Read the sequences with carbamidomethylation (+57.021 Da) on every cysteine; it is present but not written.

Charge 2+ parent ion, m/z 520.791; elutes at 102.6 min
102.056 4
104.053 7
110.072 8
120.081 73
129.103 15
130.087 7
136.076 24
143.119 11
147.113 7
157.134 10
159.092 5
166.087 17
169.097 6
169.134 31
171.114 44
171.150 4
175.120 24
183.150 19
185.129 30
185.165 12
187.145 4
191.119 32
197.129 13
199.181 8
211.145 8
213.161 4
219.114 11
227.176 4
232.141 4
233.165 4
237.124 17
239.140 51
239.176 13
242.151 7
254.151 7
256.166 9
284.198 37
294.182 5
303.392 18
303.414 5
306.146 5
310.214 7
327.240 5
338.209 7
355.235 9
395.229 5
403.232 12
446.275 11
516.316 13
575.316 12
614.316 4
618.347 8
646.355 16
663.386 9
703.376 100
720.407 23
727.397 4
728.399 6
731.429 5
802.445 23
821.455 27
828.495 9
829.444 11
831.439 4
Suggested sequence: (+27.99)-IPVGAETLGR
Est. probability: 85%
Could also be: none
Monoisotopic mass: 1039.5662 Da
Cleavages seen: 7 of 9
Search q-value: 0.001
Residues the ladder does not order: I1-P2, T7-L8
Ion assignments:
102.056 4 Imm-E
104.053 7 unassigned
110.072 8 unassigned
120.081 73 unassigned
129.103 15 unassigned
130.087 7 unassigned
136.076 24 unassigned
143.119 11 unassigned
147.113 7 unassigned
157.134 10 unassigned
159.092 5 unassigned
166.087 17 unassigned
169.097 6 unassigned
169.134 31 unassigned
171.114 44 unassigned
171.150 4 unassigned
175.120 24 y1
183.150 19 unassigned
185.129 30 unassigned
185.165 12 unassigned
187.145 4 unassigned
191.119 32 unassigned
197.129 13 unassigned
199.181 8 unassigned
211.145 8 a2
213.161 4 unassigned
219.114 11 unassigned
227.176 4 unassigned
232.141 4 y2
233.165 4 unassigned
237.124 17 unassigned
239.140 51 b2
239.176 13 unassigned
242.151 7 unassigned
254.151 7 int PVG
256.166 9 unassigned
284.198 37 unassigned
294.182 5 unassigned
303.392 18 unassigned
303.414 5 unassigned
306.146 5 unassigned
310.214 7 a3
327.240 5 unassigned
338.209 7 b3
355.235 9 unassigned
395.229 5 b4
403.232 12 unassigned
446.275 11 y4
516.316 13 unassigned
575.316 12 y5
614.316 4 unassigned
618.347 8 unassigned
646.355 16 y6
663.386 9 unassigned
703.376 100 y7
720.407 23 unassigned
727.397 4 unassigned
728.399 6 unassigned
731.429 5 unassigned
802.445 23 y8
821.455 27 unassigned
828.495 9 unassigned
829.444 11 unassigned
831.439 4 unassigned

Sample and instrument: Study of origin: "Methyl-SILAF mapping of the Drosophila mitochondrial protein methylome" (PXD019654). This sample is of Drosophila melanogaster origin. The digestion used trypsin. Tandem mass spectra were obtained by HCD.